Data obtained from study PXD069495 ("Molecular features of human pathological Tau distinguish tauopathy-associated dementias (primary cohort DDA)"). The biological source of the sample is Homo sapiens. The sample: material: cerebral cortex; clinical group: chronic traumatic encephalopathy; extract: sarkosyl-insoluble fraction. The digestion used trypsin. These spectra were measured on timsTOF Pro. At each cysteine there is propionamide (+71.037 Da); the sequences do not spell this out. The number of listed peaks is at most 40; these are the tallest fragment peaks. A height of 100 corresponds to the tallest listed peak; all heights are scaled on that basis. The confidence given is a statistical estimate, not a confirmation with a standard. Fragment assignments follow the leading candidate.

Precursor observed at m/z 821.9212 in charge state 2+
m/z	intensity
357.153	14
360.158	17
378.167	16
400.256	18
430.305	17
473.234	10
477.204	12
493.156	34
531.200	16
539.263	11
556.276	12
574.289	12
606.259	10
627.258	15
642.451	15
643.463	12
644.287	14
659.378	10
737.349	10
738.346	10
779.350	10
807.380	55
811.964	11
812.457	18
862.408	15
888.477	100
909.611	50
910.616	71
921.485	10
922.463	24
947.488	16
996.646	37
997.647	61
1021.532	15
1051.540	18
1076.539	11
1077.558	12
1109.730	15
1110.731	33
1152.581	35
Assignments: 888.477 y7; 1051.540 y8; 1152.581 y9; 378.167 b3; 360.158 b3-H2O; 473.234 b4-H2O; 574.289 b5-H2O; 737.349 b6-H2O
First choice: ETFLTYPMFQIPR
Estimated confidence: 90%
Modified residues: none | Chemical formula: C78H115N17O20S | Monoisotopic mass: 1641.8225 Da | Matched intensity: 24% | Bond coverage: 4 of 12 | Neutral mass: 1641.828 Da | Cleavage: one end was not made by the enzyme | Residues the ladder does not order: E1-F3, P7-R13